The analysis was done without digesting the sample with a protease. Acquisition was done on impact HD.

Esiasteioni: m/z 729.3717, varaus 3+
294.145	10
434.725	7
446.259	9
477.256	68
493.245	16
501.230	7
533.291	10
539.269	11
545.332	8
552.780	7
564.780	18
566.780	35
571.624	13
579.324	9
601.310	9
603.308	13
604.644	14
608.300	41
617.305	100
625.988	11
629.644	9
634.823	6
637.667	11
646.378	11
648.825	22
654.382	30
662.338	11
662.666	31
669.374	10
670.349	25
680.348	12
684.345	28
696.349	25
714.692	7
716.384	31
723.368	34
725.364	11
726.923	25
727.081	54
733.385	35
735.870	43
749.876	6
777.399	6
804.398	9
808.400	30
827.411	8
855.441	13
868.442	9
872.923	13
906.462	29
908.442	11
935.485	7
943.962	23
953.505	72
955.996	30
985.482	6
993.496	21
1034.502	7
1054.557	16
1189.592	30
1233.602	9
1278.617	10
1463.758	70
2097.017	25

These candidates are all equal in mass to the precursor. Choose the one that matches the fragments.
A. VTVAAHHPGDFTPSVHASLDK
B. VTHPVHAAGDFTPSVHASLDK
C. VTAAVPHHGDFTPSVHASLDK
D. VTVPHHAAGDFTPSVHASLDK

Option A.

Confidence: near certain
Annotated peaks: 533.291 (y5), 670.349 (y6 +H), 953.505 (y9 +PSV), 477.256 (y9(2+)), 1054.557 (y10 +T), 601.310 (y11(2+) +F), 735.870 (y14(2+) +PGD), 804.398 (y15(2+) +H), 872.923 (y16(2+) +H), 908.442 (y17(2+) +A), 943.962 (y18(2+) +A), 629.644 (y18(3+)), 993.496 (y19(2+) +V), 662.666 (y19(3+)), 696.349 (y20(3+) +T), 579.324 (b6), 716.384 (b7 +H), 985.482 (b10 +PGD), 493.245 (b10(2+)), 566.780 (b11(2+) +F), 1233.602 (b12 +T), 617.305 (b12(2+)), 827.411 (b16(2+)), 608.300 (b12-H2O(2+)), 749.876 (b15-H2O(2+)), 723.368 (prec-H2O(3+))